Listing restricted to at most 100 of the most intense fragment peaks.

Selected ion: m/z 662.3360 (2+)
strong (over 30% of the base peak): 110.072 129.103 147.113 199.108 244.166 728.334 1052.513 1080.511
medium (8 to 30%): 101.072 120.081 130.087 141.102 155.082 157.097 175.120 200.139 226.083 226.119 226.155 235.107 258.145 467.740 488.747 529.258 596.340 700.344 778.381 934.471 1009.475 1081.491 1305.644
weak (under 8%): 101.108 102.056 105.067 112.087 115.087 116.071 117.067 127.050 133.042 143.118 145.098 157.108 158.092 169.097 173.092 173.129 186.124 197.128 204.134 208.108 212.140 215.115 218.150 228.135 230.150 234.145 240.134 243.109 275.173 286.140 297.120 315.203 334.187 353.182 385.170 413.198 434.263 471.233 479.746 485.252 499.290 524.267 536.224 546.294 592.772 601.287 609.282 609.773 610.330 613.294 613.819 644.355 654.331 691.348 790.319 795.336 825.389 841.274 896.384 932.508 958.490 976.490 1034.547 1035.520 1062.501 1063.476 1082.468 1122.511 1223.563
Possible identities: {"RQAENEPPSAPK": "secure"}
Modified residues: none; Formula: C55H90N18O20; Calculated mass: 1322.6579 Da; Explained intensity: 48%; Observed mass: 1322.657 Da; Peptide ends: one end was not made by the enzyme; Residues the ladder does not order: R1-E4, N5-E6, P8-S9
Annotation: immonium Q at 101.07 | immonium K at 101.11 | immonium E at 102.06 | immonium R-NH3 at 112.09 | y1-H2O at 129.10 | y1-NH3 at 130.09 | y1 at 147.11 | y2-H2O at 226.16 | y2 at 244.17 | y3 at 315.20 | int(PPSA) at 353.18 | b7(2+) at 413.20 | b4 at 485.25 | y5 at 499.29 | y6 at 596.34 | a6 at 700.34 | b6 at 728.33 | b7 at 825.39 | b9 at 1009.48 | a10 at 1052.51 | b10-H2O at 1062.50 | b10-NH3 at 1063.48 | b10 at 1080.51

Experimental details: Organism(s): Mus musculus. The sample: strain: NOD; material: pancreatic islets. The proteins underwent trypsin digestion. These spectra were measured on timsTOF. Fragments with a clear isotope pattern were recalculated as singly charged ions.